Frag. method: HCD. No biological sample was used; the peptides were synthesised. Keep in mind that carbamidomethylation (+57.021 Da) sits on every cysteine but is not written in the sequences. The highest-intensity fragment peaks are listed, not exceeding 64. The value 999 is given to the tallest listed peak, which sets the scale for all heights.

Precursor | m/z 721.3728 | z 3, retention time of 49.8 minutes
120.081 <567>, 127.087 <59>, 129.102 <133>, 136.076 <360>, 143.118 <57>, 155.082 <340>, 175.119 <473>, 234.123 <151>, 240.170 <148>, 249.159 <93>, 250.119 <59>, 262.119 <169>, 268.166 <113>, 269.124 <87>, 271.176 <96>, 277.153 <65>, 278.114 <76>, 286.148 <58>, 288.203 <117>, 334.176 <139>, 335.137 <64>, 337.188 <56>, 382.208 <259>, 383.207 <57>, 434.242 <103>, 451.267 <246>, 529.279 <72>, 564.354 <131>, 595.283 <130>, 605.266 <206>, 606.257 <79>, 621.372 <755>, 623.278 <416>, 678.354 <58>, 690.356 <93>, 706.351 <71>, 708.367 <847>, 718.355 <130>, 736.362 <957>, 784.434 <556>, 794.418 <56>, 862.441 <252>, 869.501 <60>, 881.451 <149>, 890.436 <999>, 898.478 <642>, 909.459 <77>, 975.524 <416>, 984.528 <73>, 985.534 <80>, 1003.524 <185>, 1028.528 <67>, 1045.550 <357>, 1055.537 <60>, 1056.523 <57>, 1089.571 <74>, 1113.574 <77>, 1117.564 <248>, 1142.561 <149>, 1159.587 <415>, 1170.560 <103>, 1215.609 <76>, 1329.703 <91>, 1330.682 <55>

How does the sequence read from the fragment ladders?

Given a precursor m/z of 721.3728 and a charge of 3+, the neutral mass equals 2161.097 Da.

y ions read from the C-terminal end; the starting point is water plus a proton (19.018):
y1 175.119: +156.101 = R
y2 288.203: +113.084 = L/I
y3 451.267: +163.064 = Y
y4 564.354: +113.087 = L/I
y5 621.372: +57.018 = G
y6 784.434: +163.062 = Y
y7 898.478: +114.044 = N
y8 1045.550: +147.072 = F
y9 1159.587: +114.037 = N
y11 1329.703: +170.116 = a gap, perhaps A + V, or G + L/I
Final y -> MH+: 832.40 = an open gap

b series, read from the N-terminus, beginning at a proton (1.007):
b2 286.148: +285.141 = a gap, perhaps E + R, or V + W
b? 623.278: +337.130 = an open gap
b? 736.362: +113.084 = L/I
b? 890.436: +154.074 = a gap, perhaps G + P
b? 1003.524: +113.088 = L/I
b? 1117.564: +114.040 = N

Given the precursor mass, the b ion at 736.362 and the y ion at 1329.703 break bonds that are 97.05 apart: P
Given the precursor mass, the b ion at 890.436 and the y ion at 1329.703 break bonds that are 57.03 apart: G

So far the sequence reads [gap 285.141][gap 337.130]LPGLNFNYGLYLR, with masses in place of the unread parts. L is written for L/I.

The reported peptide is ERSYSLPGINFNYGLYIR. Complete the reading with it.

ER weighs 285.144, for the gap of 285.141.
SYS weighs 337.127, for the gap of 337.130.
Peptide mass: 2161.096 Da (calculated).

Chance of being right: 99%
Annotated peaks:
  120.081 Imm-F
  127.087 internal-PG-CO
  136.076 Imm-Y
  155.082 internal-PG
  175.119 y1
  234.123 internal-NF-CO
  249.159 internal-LY-CO
  250.119 internal-NY-CO
  262.119 internal-NF
  268.166 internal-LPG
  269.124 b2-NH3
  271.176 y2-NH3
  277.153 internal-LY
  278.114 internal-NY
  286.148 b2
  288.203 y2
  334.176 internal-YGL
  335.137 internal-NYG
  382.208 internal-PGIN
  434.242 y3-NH3
  451.267 y3
  529.279 internal-PGINF
  564.354 y4
  595.283 a5
  605.266 b5-H2O
  606.257 b5-NH3
  621.372 y5
  623.278 b5
  678.354 y17³⁺
  708.367 a6
  718.355 b6-H2O
  736.362 b6
  784.434 y6
  862.441 a8
  881.451 y7-NH3
  890.436 b8
  898.478 y7
  975.524 a9
  1003.524 b9
  1028.528 y8-NH3
  1045.550 y8
  1089.571 a10
  1117.564 b10
  1142.561 y9-NH3
  1159.587 y9
  1329.703 y11